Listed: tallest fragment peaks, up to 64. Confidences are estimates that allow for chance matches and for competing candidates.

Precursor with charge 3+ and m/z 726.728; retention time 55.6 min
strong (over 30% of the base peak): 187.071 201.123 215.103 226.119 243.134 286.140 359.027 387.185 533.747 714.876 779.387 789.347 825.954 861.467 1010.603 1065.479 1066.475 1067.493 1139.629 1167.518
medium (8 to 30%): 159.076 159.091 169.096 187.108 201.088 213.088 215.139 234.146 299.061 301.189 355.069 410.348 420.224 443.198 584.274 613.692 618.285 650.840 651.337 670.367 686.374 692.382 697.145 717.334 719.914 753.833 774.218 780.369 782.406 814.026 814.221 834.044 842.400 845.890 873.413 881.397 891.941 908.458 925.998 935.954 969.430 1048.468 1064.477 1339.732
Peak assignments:
301.189	y3 +GPK
1010.603	y10
1139.629	y11 +E
1339.732	y13 +SI
719.914	y14++ +V
825.954	y16++ +PD
861.467	y17++ +A
925.998	y18++ +E
215.103	b2 +VD
187.108	a2
387.185	internal SIEG
Putative peptide: VDIEAPDVSIEGPEGKLKGPK, probability 0.90
Formula: C96H160N24O33 | Calculated mass: 2177.1580 Da | Source protein: AHNAK nucleoprotein (Ahnak, E9Q616) | Residues: 1413-1433 | Residues the ladder does not order: V1-D2, P6-D7, S9-I10, G12-K18, G19-K21

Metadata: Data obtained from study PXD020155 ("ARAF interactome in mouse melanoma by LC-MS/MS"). Biological source: Mus musculus. Conditions of this sample: strain: NRAS-mutated mouse melanoma cells; material: cultured melanoma cells; medium: HAM F-12 with 10% fetal bovine serum; extract: anti-ARAF immunoprecipitation, on-bead tryptic digest. Cleaved with trypsin. These are HCD spectra acquired on Q Exactive HF-X.